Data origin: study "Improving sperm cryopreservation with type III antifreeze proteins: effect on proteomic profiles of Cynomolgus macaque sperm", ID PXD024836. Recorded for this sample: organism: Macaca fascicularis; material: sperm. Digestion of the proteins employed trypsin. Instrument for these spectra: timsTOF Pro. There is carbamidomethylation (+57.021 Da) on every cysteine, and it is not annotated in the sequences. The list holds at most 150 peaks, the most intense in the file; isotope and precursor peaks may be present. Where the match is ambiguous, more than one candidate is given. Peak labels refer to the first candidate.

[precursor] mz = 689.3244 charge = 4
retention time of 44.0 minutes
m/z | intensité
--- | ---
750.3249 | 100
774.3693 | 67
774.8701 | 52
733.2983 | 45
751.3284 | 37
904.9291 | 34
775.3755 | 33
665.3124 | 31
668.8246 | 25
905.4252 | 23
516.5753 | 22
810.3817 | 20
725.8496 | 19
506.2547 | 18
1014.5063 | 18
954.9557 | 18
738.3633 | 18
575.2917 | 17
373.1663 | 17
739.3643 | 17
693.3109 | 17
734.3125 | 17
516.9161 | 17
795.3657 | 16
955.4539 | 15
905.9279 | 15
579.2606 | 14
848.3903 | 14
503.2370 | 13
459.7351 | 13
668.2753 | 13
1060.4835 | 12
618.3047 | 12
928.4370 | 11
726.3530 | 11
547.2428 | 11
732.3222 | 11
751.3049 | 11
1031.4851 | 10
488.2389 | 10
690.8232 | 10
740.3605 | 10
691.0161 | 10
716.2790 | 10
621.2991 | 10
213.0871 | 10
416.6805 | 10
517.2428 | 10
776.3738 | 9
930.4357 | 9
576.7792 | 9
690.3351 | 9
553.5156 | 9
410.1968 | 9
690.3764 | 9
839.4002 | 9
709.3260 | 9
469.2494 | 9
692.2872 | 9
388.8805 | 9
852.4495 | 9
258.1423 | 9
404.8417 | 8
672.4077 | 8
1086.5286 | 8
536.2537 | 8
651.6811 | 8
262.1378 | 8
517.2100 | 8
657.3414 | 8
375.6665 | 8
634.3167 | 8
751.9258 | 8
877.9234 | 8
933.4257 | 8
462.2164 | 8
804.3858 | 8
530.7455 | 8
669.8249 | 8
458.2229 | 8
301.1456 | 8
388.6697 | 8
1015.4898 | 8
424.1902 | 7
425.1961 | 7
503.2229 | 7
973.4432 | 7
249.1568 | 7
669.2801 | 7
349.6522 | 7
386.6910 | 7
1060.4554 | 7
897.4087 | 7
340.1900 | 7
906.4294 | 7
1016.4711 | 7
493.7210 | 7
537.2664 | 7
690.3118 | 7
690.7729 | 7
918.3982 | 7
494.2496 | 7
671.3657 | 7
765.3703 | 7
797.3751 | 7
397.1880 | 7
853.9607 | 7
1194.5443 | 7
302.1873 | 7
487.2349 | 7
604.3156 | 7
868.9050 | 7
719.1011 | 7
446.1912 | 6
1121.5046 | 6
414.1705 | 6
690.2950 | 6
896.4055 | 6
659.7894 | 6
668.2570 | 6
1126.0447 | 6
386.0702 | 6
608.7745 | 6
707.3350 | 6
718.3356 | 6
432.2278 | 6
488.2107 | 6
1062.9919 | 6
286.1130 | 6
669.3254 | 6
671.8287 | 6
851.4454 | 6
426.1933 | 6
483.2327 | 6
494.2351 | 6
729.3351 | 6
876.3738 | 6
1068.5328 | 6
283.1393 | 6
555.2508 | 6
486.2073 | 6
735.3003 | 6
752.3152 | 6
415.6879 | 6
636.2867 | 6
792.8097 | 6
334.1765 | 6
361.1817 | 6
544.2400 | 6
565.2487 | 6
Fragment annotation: y(2) at 262.1378; PNA internal at 283.1393; VGGF internal at 361.1817; b(8) 2+ at 375.6665; b(9)-NH3 2+ at 415.6879; b(9) 2+ at 424.1902; VHGM internal at 425.1961; y(4) at 462.2164; b(5)-H2O at 487.2349; b(11)-NH3 2+ at 493.7210; y(14) 3+ at 516.5753; b(12) 2+ at 530.7455; y(5) at 575.2917; a(7) at 665.3124; y(12) 2+ at 668.8246; y(12) 2+ M+1 at 669.3254; y(12) 2+ M+2 at 669.8249; b(7) at 693.3109; y(13) 2+ at 725.8496; y(13) 2+ M+1 at 726.3530; b(8)-H2O at 732.3222; b(8)-NH3 at 733.2983; y(6) at 738.3633; y(6) M+1 at 739.3643; b(8) at 750.3249; b(8) M+1 at 751.3284; y(14)-H2O 2+ at 765.3703; y(14) 2+ at 774.3693; y(14) 2+ M+1 at 774.8701; y(14) 2+ M+2 at 775.3755; y(15)-NH3 2+ at 839.4002; y(7) at 851.4454; y(17)-NH3 2+ at 896.4055; y(17) 2+ at 904.9291; y(17) 2+ M+1 at 905.4252; y(17) 2+ M+2 at 905.9279; y(17) 2+ M+3 at 906.4294; b(10)-H2O at 928.4370; y(8) at 1014.5063; y(20) 2+ at 1031.4851; b(12) at 1060.4835
Putative peptide: NGPVHGMGPVGGFPNAGGHYIYLEADK [fairly confident]
Modifications: none | Error: -12.2 ppm | Intensity explained: 45% | Bonds covered: 14 of 26 | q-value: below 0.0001 | Order not fixed by the main ion series: N1-M7, A16-H19, E24-A25, D26-K27